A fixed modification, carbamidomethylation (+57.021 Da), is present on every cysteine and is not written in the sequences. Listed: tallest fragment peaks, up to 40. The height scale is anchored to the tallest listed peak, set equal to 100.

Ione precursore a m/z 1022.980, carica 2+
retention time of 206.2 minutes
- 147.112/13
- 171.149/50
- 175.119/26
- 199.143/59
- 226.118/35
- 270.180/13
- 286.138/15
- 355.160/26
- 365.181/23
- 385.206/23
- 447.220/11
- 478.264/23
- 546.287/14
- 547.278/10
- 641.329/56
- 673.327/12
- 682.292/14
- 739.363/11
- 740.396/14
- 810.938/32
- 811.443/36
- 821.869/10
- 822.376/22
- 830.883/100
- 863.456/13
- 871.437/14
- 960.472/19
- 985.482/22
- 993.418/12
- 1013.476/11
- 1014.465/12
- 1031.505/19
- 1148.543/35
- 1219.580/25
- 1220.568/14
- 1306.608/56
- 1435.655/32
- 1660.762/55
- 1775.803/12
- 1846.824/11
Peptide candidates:
1) VVADPQESAYNMVYLW[+31.9898]K - 90%
Modifications: dioxidation on W16; Molecular formula: C93H137N21O29S; Calculated mass: 2043.9612 Da; Bond coverage: 14 of 16; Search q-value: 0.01; Precursor neutral mass: 2043.945 Da; Stretches of unproven order: P5-Q6
Peak annotations:
ion	m/z
y1	147.112
a2	171.149
b2	199.143
internal-PQ	226.118
b3	270.180
internal-VAD	286.138
internal-PQE	355.160
y2	365.181
b4	385.206
y3	478.264
y4	641.329
b7	739.363
y5	740.396
y13-NH3++	822.376
y13++	830.883
y6	871.437
y7	985.482
precursor-NH3++	1014.465
y8	1148.543
y9	1219.580
y10	1306.608
y11	1435.655
y13	1660.762
y14	1775.803
y15	1846.824

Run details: Sample details: organism: Synechococcus; treatment: cyanophage infection. The protease used was trypsin. MS instrument: Q Exactive | fragmentation: HCD.